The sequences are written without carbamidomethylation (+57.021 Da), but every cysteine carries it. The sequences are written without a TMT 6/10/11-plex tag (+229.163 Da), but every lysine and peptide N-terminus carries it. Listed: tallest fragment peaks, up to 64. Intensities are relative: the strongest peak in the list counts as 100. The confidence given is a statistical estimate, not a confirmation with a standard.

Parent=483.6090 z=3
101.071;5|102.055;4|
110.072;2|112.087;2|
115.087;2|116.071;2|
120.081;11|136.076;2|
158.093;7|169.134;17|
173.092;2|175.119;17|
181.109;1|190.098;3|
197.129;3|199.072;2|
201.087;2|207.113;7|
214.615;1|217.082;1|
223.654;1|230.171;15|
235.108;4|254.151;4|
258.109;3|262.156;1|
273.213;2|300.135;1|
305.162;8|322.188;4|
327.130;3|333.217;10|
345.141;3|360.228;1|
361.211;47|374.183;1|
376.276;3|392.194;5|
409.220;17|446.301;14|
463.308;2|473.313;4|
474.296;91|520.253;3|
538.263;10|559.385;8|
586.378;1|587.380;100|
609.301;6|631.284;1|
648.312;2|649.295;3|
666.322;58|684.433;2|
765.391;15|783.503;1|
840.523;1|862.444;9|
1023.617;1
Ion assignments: y1 +R = 175.119 | y2 +F = 322.188 | y3 +S = 409.220 | y4 +E = 538.263 | y5 +A = 609.301 | y6 +G = 666.322 | y7 +V = 765.391 | y8 +P = 862.444 | b1 +M = 361.211 | b2 +I = 474.296 | b3 +L = 587.380 | b4 +P = 684.433 | b5 +V = 783.503 | b6 +G = 840.523 | y1-NH3 = 158.093 | y2-NH3 = 305.162 | y3-NH3 = 392.194 | y4-H2O = 520.253 | y6-H2O = 648.312 | y6-NH3 = 649.295 | a1 = 333.217 | a2 = 446.301 | a3 = 559.385 | int. PV-CO = 169.134 | int. AE-CO = 173.092 | int. PV = 197.129 | int. ES-H2O = 199.072 | int. AE = 201.087 | int. SF-CO = 207.113 | int. ES = 217.082 | int. SF = 235.108 | int. PVG = 254.151 | int. GAE = 258.109 | int. GAES = 345.141 | imm E = 102.055 | imm R-NH3 = 112.087 | imm F = 120.081 | tag ion = 230.171
Best match: MILPVGAESFR, confident, 99%
Mods: only the fixed ones
Explained intensity: 93%
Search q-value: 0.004
Protein: Gamma-enolase (ENO2, P09104)
Position in protein: 169-179
Organism: Homo sapiens
Residues the ladder does not order: none

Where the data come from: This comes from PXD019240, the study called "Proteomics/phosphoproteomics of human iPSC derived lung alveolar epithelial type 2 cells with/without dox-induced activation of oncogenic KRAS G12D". The sample was taken from Homo sapiens. Conditions of this sample: strain: iPSC line with NKX2-1 GFP and SFTPC tdTomato reporters; material: iPSC-derived alveolar epithelial type 2 cells; genotype: doxycycline-inducible KRAS G12D in AAVS1; extract: whole proteome; tmt mix: doxycycline vs vehicle. The proteins were cleaved with trypsin. Run on Q Exactive HF-X. Charge deconvolution was applied to those fragments whose charge was readable.